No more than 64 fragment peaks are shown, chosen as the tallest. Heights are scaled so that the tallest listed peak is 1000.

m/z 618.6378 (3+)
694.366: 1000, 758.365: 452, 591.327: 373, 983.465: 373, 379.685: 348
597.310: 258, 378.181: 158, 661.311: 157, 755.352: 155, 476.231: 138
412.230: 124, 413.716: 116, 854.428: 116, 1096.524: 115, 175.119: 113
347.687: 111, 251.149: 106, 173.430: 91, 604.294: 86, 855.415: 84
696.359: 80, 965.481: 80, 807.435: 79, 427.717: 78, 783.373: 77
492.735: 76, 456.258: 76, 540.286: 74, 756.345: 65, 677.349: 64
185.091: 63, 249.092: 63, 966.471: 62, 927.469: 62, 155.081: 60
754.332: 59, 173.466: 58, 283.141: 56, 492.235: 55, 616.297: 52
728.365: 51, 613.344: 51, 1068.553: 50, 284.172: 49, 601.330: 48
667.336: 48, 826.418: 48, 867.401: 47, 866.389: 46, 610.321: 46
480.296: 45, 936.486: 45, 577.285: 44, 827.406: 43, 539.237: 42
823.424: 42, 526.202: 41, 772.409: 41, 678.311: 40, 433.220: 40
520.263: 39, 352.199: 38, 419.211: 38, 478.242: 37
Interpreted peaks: y1 175.119, y3 419.211, y4 476.231, y5 604.294, y6 661.311, y7 758.365, y7++ 379.685, b4 480.296, b6 755.352, b6++ 378.181, b7 854.428, b7++ 427.717, b8 983.465, b8++ 492.235, b10++ 597.310, y4-CH4SO 412.230, y7-CH4SO 694.366, y7-CH4SO++ 347.687, int. PGQ 283.141, int. THL 352.199
Rank 1: KTHLC[Carbamidomethyl]DVEIPGQGPM[Oxidation]R (near certain)
Precursor mass error: -0.4 ppm | Share of listed intensity explained: 57% | Bond coverage: 10 of 15 | Protein: Deaminated glutathione amidase (Nit1, Q8VDK1) | Species: Mus musculus | Precursor neutral mass: 1852.892 Da

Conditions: Sample organism: Mus musculus. Tissue lysed in RIPA buffer, acetone precipitated, reduced and alkylated, separated by SDS-PAGE, each lane cut into 15 slices and digested in-gel with trypsin; nanoLC-MS/MS on Orbitrap Fusion, 30 min C18 gradient, HCD, data-dependent label-free acquisition. Conditions of this sample: material: cerebral cortex; treatment: naive (no nerve injury); fraction: 5. The digestion used trypsin. Fragmentation: HCD; instrument: Orbitrap Fusion.